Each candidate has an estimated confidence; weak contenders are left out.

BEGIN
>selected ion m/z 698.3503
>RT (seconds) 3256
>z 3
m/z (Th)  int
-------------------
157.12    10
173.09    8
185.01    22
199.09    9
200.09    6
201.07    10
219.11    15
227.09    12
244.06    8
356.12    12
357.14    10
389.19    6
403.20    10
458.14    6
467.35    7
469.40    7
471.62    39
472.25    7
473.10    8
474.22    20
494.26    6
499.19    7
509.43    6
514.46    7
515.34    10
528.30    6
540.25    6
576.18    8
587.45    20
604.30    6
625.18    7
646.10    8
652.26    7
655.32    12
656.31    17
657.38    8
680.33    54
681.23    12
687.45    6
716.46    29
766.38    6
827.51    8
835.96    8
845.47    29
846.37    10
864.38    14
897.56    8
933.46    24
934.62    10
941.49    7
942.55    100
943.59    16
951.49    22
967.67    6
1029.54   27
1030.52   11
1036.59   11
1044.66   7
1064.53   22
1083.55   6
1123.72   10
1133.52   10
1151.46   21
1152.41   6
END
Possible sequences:
#1 TR[+10.0083]PEGEPSSLSPEELAFAR[+10.0083], 99%
PTMs: a heavy SILAC label on R2 and a heavy SILAC label on R19
Calculated monoisotopic mass: 2092.0340 Da
Intensity explained: 64%
Protein: DNA replication complex GINS protein SLD5 (GINS4, Q9BRT9)
Location: 113-131
Organism: Homo sapiens
Assignments:
| m/z | ion |
|---|---|
| 185.01 | y(1) |
| 389.19 | b(7)++ |
| 403.20 | y(3) |
| 467.35 | b(9)-H2O++ |
| 471.62 | y(8)++ |
| 474.22 | y(4) |
| 494.26 | b(4) |
| 515.34 | y(9)++ |
| 587.45 | y(5) |
| 680.33 | b(6) |
| 681.23 | b(6) M+1 |
| 716.46 | y(6) |
| 827.51 | y(7)-H2O |
| 845.47 | y(7) |
| 864.38 | b(8) |
| 933.46 | b(9)-H2O |
| 934.62 | b(9)-H2O M+1 |
| 942.55 | y(8) |
| 943.59 | y(8) M+1 |
| 951.49 | b(9) |
| 1029.54 | y(9) |
| 1030.52 | y(9) M+1 |
| 1064.53 | b(10) |
| 1133.52 | b(11)-H2O |
| 1151.46 | b(11) |
| 1152.41 | b(11) M+1 |

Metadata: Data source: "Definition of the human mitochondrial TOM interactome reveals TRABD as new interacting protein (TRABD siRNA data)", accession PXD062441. The sample was taken from Homo sapiens. Conditions of this sample: strain: HEK293 Flp-In T-REx; material: whole cell lysate; medium: SILAC DMEM high glucose with 10% dialyzed FBS; time: 72 h after siRNA transfection; silac mix: TRABD siRNA versus non-targeting siRNA. Enzyme: trypsin. Measured on Orbitrap Ascend (HCD). The fragment scans are low resolution (about ±0.5 m/z).